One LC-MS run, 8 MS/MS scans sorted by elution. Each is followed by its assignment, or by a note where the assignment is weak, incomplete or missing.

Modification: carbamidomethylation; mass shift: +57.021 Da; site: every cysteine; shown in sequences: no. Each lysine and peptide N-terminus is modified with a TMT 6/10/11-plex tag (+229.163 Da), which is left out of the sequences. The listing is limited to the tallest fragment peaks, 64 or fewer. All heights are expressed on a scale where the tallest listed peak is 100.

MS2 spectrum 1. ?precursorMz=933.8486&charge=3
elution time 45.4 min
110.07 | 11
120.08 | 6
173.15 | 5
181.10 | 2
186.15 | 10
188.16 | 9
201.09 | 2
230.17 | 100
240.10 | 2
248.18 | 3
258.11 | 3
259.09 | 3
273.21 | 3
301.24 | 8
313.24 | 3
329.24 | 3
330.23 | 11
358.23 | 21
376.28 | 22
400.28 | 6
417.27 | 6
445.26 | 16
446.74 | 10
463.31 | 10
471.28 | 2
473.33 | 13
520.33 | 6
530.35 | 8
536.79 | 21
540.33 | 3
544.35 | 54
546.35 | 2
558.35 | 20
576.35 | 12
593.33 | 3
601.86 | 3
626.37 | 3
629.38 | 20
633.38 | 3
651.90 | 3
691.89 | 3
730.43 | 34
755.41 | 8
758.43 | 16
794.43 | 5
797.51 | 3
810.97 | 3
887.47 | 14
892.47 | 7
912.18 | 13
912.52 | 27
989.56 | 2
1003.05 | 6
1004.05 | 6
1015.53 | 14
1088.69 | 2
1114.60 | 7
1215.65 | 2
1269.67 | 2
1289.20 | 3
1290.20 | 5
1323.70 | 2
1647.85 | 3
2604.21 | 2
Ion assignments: [(230.17, "tag ion"), (544.35, "y6-CH4SO++"), (730.43, "a5"), (912.52, "p-CH4SO+++ isotope"), (376.28, "y1"), (358.23, "b1"), (629.38, "b4"), (558.35, "b3"), (758.43, "b5"), (445.26, "b2"), (1015.53, "b7"), (887.47, "b6"), (912.18, "p-CH4SO+++"), (576.35, "y6++"), (330.23, "a1"), (463.31, "y2"), (530.35, "a3"), (1114.60, "b8"), (120.08, "F immonium"), (417.27, "a2"), (1003.05, "b14++"), (794.43, "y5"), (633.38, "y4-CH4SO"), (1647.85, "b13"), (540.33, "b3-H2O"), (546.35, "y3-CH4SO"), (1215.65, "b9")]
Best match: QSLAEEQVTAFVN[+0.9840]KPSM[+15.9949]SK via the M+1 peak
Probability correct: 90%
Formula: C114[13C]12H207N26[15N]3O39S
Measured neutral mass: 2798.524 Da (M+1 peak)

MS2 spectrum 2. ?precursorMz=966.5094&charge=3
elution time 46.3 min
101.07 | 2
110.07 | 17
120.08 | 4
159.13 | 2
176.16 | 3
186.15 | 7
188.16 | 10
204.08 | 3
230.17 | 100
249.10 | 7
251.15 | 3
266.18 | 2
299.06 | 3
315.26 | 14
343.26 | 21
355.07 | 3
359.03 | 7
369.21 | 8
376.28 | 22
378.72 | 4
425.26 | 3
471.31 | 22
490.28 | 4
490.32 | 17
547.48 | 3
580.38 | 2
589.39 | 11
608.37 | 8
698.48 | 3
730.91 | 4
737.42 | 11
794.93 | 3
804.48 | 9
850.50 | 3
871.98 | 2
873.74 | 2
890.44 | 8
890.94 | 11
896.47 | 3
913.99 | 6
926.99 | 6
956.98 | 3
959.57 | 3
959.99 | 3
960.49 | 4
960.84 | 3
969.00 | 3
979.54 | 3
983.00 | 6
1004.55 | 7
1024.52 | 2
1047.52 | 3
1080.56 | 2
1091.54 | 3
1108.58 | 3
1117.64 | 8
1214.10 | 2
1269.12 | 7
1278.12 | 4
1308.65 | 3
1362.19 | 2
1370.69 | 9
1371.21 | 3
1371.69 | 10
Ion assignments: [(230.17, "tag ion"), (376.28, "y1"), (471.31, "b2"), (343.26, "b1"), (110.07, "H immonium"), (490.32, "y2"), (315.26, "a1"), (890.94, "b13++ isotope"), (737.42, "b4"), (589.39, "y3"), (804.48, "y5"), (1117.64, "y8"), (890.44, "b13++"), (369.21, "b4++"), (608.37, "b3"), (1004.55, "y7"), (1269.12, "y20-NH3++"), (960.49, "p-NH3+++"), (979.54, "b6"), (1108.58, "b7"), (794.93, "y12++"), (850.50, "b5"), (1308.65, "b9"), (101.07, "Q immonium"), (1080.56, "y17++"), (580.38, "a3")]
Best match: IQHELEEAEERADIAESQVNK via the M+1 peak
Probability correct: 90%
Formula: C117[13C]8H204N32[15N]2O44
Measured neutral mass: 2896.506 Da (M+1 peak)

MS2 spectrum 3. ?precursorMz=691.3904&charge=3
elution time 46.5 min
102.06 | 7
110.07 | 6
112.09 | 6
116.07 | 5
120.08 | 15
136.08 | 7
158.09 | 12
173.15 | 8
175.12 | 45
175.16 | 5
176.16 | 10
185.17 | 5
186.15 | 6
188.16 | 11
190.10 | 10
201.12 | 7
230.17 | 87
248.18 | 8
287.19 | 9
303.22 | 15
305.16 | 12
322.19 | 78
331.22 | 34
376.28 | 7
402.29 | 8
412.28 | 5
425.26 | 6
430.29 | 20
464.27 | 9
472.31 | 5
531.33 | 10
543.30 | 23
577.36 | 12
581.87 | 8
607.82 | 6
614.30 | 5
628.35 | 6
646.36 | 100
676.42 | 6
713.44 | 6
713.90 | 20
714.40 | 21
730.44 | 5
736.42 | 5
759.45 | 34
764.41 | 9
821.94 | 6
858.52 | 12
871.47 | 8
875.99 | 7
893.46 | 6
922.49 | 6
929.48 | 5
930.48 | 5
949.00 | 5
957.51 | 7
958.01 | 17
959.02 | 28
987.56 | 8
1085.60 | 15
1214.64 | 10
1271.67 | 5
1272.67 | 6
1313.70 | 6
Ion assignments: [(646.36, "b4"), (230.17, "tag ion"), (322.19, "y2"), (175.12, "y1"), (331.22, "b1"), (759.45, "b5"), (543.30, "y7++"), (714.40, "y10++ isotope"), (713.90, "y10++"), (430.29, "b2"), (120.08, "F immonium"), (303.22, "a1"), (1085.60, "y7"), (158.09, "y1-NH3"), (305.16, "y2-NH3"), (858.52, "b6"), (531.33, "b3"), (1214.64, "y8"), (987.56, "b7"), (871.47, "y13++"), (402.29, "a2"), (875.99, "b12++"), (136.08, "Y immonium"), (201.12, "internal VT"), (102.06, "E immonium"), (607.82, "y8++"), (1313.70, "y9"), (112.09, "R-NH3 immonium"), (821.94, "y12++"), (628.35, "b4-H2O"), (472.31, "internal GGK"), (614.30, "y4"), (412.28, "b2-H2O")]
Best match: TVTDLVEGGKYEFR
Probability correct: 99%
Formula: C88[13C]8H152N20[15N]2O28
Error: +6.7 ppm
Measured neutral mass: 2071.149 Da

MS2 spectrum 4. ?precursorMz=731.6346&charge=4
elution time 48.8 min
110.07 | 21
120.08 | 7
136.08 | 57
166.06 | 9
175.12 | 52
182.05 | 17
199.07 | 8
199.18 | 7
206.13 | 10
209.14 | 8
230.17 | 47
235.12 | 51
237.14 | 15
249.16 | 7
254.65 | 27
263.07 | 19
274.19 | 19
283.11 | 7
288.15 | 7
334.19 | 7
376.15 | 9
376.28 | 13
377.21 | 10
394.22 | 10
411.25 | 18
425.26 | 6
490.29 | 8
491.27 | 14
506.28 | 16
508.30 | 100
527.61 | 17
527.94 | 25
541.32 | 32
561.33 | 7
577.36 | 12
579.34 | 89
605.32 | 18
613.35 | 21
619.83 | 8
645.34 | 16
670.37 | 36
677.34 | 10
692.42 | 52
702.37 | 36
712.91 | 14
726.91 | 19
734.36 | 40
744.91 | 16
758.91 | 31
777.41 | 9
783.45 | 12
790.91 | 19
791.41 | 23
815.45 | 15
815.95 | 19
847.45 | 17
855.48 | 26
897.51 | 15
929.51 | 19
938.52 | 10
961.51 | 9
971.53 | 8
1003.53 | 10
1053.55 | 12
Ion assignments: [(508.30, "y4"), (579.34, "y5"), (136.08, "Y immonium"), (175.12, "y1"), (692.42, "y6"), (235.12, "internal PH"), (230.17, "tag ion"), (734.36, "b8++"), (254.65, "y4++"), (855.48, "y7"), (791.41, "b9++ isotope"), (110.07, "H immonium"), (790.91, "b9++"), (263.07, "internal DM[+15.9949]"), (274.19, "y2"), (411.25, "y3"), (605.32, "y18++++"), (847.45, "b10++"), (237.14, "internal HV"), (491.27, "y4-NH3"), (1053.55, "y9-CH4SO"), (206.13, "y3++"), (938.52, "y8-CH4SO"), (677.34, "b7++"), (394.22, "y3-NH3"), (961.51, "b12++"), (376.15, "internal LDM[+15.9949]"), (777.41, "y13-NH3++"), (490.29, "y4-H2O"), (209.14, "internal HV-CO"), (619.83, "b6++"), (334.19, "internal PHV")]
Best match: M[+31.9898]LDEMKDNLLLDM[+15.9949]YLAPHVR
Probability correct: 80%
Close rivals: MLDEM[+31.9898]KDNLLLDM[+15.9949]YLAPHVR 5%
The site of the modification is ambiguous.
Measured neutral mass: 2922.509 Da

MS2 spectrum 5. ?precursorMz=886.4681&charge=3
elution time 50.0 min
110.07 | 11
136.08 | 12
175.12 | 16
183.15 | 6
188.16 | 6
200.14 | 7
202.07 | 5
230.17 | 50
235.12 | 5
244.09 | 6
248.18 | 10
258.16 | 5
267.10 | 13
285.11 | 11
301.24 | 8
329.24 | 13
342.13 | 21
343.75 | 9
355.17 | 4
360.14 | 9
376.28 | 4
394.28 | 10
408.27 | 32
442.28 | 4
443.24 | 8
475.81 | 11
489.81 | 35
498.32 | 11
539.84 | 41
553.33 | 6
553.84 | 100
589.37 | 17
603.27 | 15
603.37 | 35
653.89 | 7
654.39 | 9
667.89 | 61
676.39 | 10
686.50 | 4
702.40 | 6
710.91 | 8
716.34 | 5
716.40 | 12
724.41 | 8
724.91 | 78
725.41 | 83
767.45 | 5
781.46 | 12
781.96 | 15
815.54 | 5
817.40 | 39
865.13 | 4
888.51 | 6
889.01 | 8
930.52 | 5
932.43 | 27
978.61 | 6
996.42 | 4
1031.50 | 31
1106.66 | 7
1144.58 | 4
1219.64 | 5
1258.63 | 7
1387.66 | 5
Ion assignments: [(553.84, "b5++"), (725.41, "b8++ isotope"), (724.91, "b8++"), (667.89, "b7++"), (230.17, "tag ion"), (817.40, "y7-CH4SO"), (603.37, "b6++"), (489.81, "b4++"), (408.27, "b3++"), (1031.50, "y9-CH4SO"), (932.43, "y8-CH4SO"), (175.12, "y1"), (603.27, "y5-CH4SO"), (781.96, "b9++ isotope"), (329.24, "b1"), (781.46, "b9++"), (716.40, "b8-NH3++"), (136.08, "Y immonium"), (343.75, "b2++"), (301.24, "a1"), (443.24, "y4-CH4SO"), (889.01, "b11++ isotope"), (1106.66, "b5"), (1258.63, "y11-CH4SO"), (978.61, "b4"), (888.51, "b11++"), (244.09, "internal EN"), (1387.66, "y12-CH4SO"), (815.54, "b3"), (258.16, "y2-CH4SO"), (930.52, "b12-NH3++"), (996.42, "y8"), (1144.58, "y10-CH4SO"), (686.50, "b2")]
Best match: VKEYQVENIVDTLCANM[+15.9949]R via the M+1 peak
Probability correct: 99%
Formula: C108[13C]8H192N28[15N]2O36S2
Measured neutral mass: 2656.382 Da (M+1 peak)

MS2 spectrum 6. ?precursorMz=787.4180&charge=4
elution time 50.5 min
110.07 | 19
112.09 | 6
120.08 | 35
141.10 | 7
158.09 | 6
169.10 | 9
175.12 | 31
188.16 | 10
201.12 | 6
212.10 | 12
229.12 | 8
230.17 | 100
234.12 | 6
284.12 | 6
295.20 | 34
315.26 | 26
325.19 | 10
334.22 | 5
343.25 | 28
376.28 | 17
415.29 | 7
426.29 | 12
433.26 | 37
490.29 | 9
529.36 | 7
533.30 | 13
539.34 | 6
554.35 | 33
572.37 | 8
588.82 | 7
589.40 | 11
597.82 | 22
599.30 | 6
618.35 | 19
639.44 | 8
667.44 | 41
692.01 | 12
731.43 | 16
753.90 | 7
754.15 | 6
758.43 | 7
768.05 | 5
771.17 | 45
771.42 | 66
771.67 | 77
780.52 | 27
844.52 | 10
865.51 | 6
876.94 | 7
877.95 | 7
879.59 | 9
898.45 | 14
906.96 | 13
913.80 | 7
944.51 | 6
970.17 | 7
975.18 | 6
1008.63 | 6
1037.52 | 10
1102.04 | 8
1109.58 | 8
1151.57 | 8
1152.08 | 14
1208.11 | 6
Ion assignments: [(230.17, "tag ion"), (771.67, "p-CH4SO++++ 2nd isotope"), (771.42, "p-CH4SO++++ isotope"), (771.17, "p-CH4SO++++"), (667.44, "b4-CH4SO"), (433.26, "y5++"), (120.08, "F immonium"), (295.20, "y3++"), (554.35, "b3-CH4SO"), (175.12, "y1"), (343.25, "b1"), (780.52, "b5-CH4SO"), (315.26, "a1"), (597.82, "y8++"), (618.35, "b3"), (731.43, "b4"), (1152.08, "y17++ isotope"), (898.45, "y13-NH3++"), (533.30, "y7++"), (906.96, "y13++"), (692.01, "y15+++"), (426.29, "b2-CH4SO"), (589.40, "y3"), (844.52, "b5"), (1037.52, "y15++"), (879.59, "b6-CH4SO"), (490.29, "b2"), (1151.57, "y17++"), (1102.04, "y16++"), (572.37, "y3-NH3"), (588.82, "y8-H2O++"), (1008.63, "b7-CH4SO"), (865.51, "y5"), (158.09, "y1-NH3"), (112.09, "R-NH3 immonium"), (1208.11, "y18++"), (768.05, "y17+++")]
Best match: LM[+15.9949]QLIVENFPSYRDEAEFEGKR via the M+1 peak
Probability correct: 99%
Formula: C135[13C]8H223N33[15N]2O42S
Measured neutral mass: 3145.643 Da (M+1 peak)

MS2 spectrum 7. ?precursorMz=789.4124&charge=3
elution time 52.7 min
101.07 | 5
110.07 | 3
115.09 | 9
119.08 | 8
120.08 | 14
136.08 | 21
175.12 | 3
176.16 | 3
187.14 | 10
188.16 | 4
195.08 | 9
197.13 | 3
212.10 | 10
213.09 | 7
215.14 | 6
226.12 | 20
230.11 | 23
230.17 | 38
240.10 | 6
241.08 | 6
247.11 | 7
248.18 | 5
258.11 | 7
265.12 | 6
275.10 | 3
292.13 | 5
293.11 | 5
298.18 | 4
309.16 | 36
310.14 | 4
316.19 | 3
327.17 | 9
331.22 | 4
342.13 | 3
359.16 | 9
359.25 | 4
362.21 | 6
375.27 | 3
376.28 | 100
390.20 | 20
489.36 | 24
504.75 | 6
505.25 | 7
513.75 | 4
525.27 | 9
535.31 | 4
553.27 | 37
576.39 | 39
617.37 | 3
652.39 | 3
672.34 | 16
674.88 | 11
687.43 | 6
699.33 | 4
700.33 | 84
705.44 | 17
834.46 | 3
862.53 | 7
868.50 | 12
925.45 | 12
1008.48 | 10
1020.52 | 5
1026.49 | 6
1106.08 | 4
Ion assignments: [(376.28, "y1"), (700.33, "b3"), (576.39, "y3"), (230.17, "tag ion"), (553.27, "b2"), (309.16, "internal PQT-H2O"), (489.36, "y2"), (230.11, "internal QT"), (136.08, "Y immonium"), (226.12, "internal PQ"), (390.20, "b1"), (705.44, "y4"), (672.34, "a3"), (120.08, "F immonium"), (868.50, "y5"), (925.45, "b5"), (1008.48, "b6-H2O"), (187.14, "internal TI-CO"), (212.10, "internal QT-H2O"), (525.27, "a2"), (359.16, "internal TQE"), (327.17, "internal PQT"), (258.11, "internal QE"), (215.14, "internal TI"), (687.43, "y4-H2O"), (362.21, "a1"), (240.10, "internal QE-H2O"), (265.12, "internal EY-CO"), (1026.49, "b6"), (293.11, "internal EY"), (101.07, "Q immonium"), (298.18, "internal TIT-H2O"), (359.25, "y1-NH3"), (275.10, "internal EY-H2O"), (316.19, "internal TIT"), (197.13, "internal TI-H2O")]
Best match: CYFPQTITQEYESIK via the M+1 peak
Probability correct: 99%
Formula: C102[13C]8H167N21[15N]2O32S
Measured neutral mass: 2365.215 Da (M+1 peak)

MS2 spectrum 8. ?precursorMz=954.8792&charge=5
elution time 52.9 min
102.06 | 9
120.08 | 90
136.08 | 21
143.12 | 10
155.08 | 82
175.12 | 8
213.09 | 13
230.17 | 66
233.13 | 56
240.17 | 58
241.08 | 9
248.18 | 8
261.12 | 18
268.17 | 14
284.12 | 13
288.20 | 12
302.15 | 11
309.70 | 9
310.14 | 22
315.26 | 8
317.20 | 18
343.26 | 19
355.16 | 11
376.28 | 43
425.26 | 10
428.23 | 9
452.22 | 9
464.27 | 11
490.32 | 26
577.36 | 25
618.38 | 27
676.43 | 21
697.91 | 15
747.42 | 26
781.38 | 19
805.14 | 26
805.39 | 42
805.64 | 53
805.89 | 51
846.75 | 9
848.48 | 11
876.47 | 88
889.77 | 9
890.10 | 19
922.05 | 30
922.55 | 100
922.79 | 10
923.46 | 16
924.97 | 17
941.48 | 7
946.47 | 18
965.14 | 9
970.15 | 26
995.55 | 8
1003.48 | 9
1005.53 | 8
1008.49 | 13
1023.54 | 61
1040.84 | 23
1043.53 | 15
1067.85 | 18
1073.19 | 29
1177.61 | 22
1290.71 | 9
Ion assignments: [(120.08, "F immonium"), (876.47, "b5"), (230.17, "tag ion"), (1023.54, "b6"), (376.28, "y1"), (1073.19, "y26+++"), (618.38, "b3"), (747.42, "b4"), (970.15, "y23+++"), (490.32, "b2"), (1040.84, "y25+++"), (310.14, "internal PPD"), (1177.61, "b8"), (136.08, "Y immonium"), (343.26, "b1"), (890.10, "y20+++ isotope"), (946.47, "y22+++"), (697.91, "y10++"), (268.17, "internal PGI"), (284.12, "internal PDA"), (1008.49, "y24+++"), (848.48, "a5"), (302.15, "internal FPG"), (355.16, "internal PDAA"), (922.79, "y21+++"), (1290.71, "b9"), (846.75, "y19+++"), (452.22, "internal PPDAA"), (889.77, "y20+++"), (102.06, "E immonium"), (995.55, "a6"), (1005.53, "b6-H2O"), (315.26, "a1"), (941.48, "y14-NH3++")]
Best match: LFQEEFPGIPYPPDAAVECHRGECQSEGVLFFQGNRK via the M+3 peak
Probability correct: 95%
Formula: C208[13C]8H322N54[15N]2O62S2
Measured neutral mass: 4769.360 Da (M+3 peak)

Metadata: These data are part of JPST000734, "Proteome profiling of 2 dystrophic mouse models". Organism(s): Mus musculus. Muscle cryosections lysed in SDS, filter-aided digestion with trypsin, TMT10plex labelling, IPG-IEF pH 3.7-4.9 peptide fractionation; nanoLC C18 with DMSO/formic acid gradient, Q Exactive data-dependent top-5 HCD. Recorded for this sample: strain: C57BL/6 background; material: tibialis anterior muscle; health: mixed: healthy and Duchenne muscular dystrophy models; time: 80 weeks of age; multiplexed genotypes: wild type, mdx, mdx52 (3 mice each); fraction: IEF fraction 62. Digest: trypsin. Measured on Q Exactive (HCD).